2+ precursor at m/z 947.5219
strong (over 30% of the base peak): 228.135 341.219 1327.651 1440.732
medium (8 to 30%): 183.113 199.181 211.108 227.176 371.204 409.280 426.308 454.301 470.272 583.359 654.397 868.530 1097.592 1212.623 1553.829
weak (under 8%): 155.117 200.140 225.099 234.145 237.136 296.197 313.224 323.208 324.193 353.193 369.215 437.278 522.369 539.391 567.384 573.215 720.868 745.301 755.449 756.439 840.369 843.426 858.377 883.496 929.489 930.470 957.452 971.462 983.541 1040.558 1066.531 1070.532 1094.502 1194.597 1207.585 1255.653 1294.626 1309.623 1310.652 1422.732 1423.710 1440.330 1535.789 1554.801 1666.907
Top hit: LNLILDDGGDLTALVHSK
Estimated confidence: 99%
Not ruled out: none found
Error: +4.5 ppm
Matched intensity: 88%
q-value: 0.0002
Species: Verticillium dahliae
Fragment assignments: {"y2": 234.145, "y3": 371.204, "y4": 470.272, "y5": 583.359, "y6": 654.397, "y7": 755.449, "y8": 868.530, "y9": 983.541, "y10": 1040.558, "y11": 1097.592, "y12": 1212.623, "y13": 1327.651, "y14": 1440.732, "y14^2+": 720.868, "y15": 1553.829, "y16": 1666.907, "b2": 228.135, "b3": 341.219, "b4": 454.301, "b5": 567.384, "y3-H2O": 353.193, "y12-H2O": 1194.597, "y13-H2O": 1309.623, "y14-H2O": 1422.732, "y14-NH3": 1423.710, "y15-H2O": 1535.789, "b2-NH3": 211.108, "b3-H2O": 323.208, "b3-NH3": 324.193, "b4-NH3": 437.278, "a2": 200.140, "a3": 313.224, "a4": 426.308, "a5": 539.391, "internal LI-CO": 199.181, "internal HS": 225.099, "internal LI": 227.176, "internal VH": 237.136}

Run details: In terms of species, the sample is from Verticillium dahliae JR2. Sample details: strain: JR2; material: mycelium; medium: potato dextrose medium; time: 72 h growth; extract: GFP-Trap affinity pull-down. Digested with trypsin. Spectra from Q Exactive HF. Charge deconvolution was applied to those fragments whose charge was readable.